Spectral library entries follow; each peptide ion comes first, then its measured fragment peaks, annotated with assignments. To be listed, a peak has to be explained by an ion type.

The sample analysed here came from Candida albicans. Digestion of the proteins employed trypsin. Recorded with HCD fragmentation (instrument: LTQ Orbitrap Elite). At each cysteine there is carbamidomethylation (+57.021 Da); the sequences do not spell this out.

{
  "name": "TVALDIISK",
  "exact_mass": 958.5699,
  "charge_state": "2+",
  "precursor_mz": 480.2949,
  "mz": [129.103,130.087,147.114,173.129,201.124,234.146,244.167,300.156,347.231,385.247,413.242,460.316,575.342,759.465],
  "RelativeIntensity": [27,14,22,100,26,12,5,24,10,8,13,5,6,20],
  "ann": ["y1-H2O","y1-NH3","y1","a2","b2","y2","a3","int. ALD","y3","b4","int. ALDI","y4","y5","y7"]
}
Match probability: 0.99

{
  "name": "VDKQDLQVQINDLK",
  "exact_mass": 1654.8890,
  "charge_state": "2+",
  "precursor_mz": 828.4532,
  "mz": [101.072,129.103,130.087,147.114,228.135,230.079,242.152,244.131,260.198,325.188,343.164,343.202,357.177,372.190,375.228,489.270,586.287,602.355,699.369,712.403,713.392,721.410,730.414,778.917,819.950,926.493,940.523,957.543,1054.554,1070.628,1185.655,1296.688,1313.714,1396.708],
  "RelativeIntensity": [11,100,14,31,10,6,7,21,36,6,11,9,9,8,9,26,15,17,10,8,13,14,19,6,6,8,8,14,6,13,24,10,11,6],
  "ann": ["imm Q","y1-H2O","y1-NH3","y1","int. QV","int. ND","int. LQ","int. DK","y2","b3-H2O","int. IND","b3","int. QDL","int. DKQ","y3","y4","b5","y5","b6","y6-H2O","y6-NH3","y12 2+","y6","y13 2+","precursor-NH3 2+","b8","y8-NH3","y8","b9","y9","y10","y11-NH3","y11","b12"]
}
Match probability: 0.99